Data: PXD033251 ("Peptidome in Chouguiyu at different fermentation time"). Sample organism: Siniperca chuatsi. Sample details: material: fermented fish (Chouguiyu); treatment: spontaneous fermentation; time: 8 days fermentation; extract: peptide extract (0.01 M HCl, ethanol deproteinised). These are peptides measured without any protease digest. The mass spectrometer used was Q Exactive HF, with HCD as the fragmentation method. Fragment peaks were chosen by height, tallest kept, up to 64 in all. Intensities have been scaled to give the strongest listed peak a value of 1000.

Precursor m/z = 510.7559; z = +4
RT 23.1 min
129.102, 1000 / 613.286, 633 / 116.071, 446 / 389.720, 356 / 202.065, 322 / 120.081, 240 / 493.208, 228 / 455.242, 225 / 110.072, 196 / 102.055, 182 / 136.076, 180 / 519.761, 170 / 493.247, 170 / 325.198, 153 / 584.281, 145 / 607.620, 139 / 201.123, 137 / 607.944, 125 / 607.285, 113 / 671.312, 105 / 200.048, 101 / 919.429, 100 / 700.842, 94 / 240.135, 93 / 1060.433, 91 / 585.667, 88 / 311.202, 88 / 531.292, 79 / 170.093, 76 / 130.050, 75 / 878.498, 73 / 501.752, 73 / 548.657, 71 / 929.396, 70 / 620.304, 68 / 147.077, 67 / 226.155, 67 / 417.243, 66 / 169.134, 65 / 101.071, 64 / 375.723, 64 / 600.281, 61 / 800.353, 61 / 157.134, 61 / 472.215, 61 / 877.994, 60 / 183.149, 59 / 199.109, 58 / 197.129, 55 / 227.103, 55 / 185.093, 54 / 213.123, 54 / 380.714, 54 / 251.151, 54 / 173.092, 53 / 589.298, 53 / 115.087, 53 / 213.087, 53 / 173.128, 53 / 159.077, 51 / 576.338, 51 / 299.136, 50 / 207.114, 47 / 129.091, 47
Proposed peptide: RKVQHEMEEAQERADIA [0.90]
Mods: none; Formula: C83H138N28O30S; Calculated monoisotopic mass: 2038.9854 Da; Mass error: +4.4 ppm; Backbone bonds with an ion: 6 of 16; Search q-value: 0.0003; Measured neutral mass: 2038.994 Da
Peaks accounted for:
* 501.752 = y9²⁺
* 325.198 = b5²⁺
* 389.720 = b6²⁺
* 455.242 = b7²⁺
* 519.761 = b8²⁺
* 584.281 = b9²⁺
* 919.429 = b15²⁺
* 613.286 = b15³⁺
* 380.714 = b6-H2O²⁺
* 472.215 = int ERAD
* 101.071 = Q immonium
* 102.055 = E immonium
* 110.072 = H immonium